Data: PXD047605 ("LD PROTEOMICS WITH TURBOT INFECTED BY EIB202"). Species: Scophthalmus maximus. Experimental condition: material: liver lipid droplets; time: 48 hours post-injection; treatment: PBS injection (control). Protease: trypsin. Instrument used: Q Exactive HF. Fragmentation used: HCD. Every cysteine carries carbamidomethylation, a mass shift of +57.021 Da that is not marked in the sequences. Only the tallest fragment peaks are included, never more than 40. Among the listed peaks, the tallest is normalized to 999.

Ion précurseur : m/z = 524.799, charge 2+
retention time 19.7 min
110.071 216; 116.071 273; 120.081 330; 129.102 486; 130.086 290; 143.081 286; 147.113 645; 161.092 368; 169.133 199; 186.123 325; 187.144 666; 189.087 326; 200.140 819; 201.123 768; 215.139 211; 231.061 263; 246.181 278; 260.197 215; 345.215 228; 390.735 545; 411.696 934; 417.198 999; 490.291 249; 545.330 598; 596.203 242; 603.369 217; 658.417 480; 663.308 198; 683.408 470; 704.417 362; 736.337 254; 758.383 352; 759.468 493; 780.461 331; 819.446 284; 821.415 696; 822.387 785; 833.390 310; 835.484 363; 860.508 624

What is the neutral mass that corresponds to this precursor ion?
1047.583 Da, obtained as 2 × (m/z − 1.00728).

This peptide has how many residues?
It contains 10 residues.

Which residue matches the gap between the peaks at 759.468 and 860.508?
The peaks are 101.040 apart, matching threonine (T) with residue mass 101.048.

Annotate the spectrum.
147.113 [y1 +K], 246.181 [y2 +V], 545.330 [y5 +AVE], 658.417 [y6 +I], 759.468 [y7 +T], 860.508 [y8 +T], 189.087 [b2 +ST], 129.102 [y1-H2O], 130.086 [y1-NH3], 161.092 [a2]

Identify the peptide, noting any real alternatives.
STTTIAVEVK (confidence 0.99)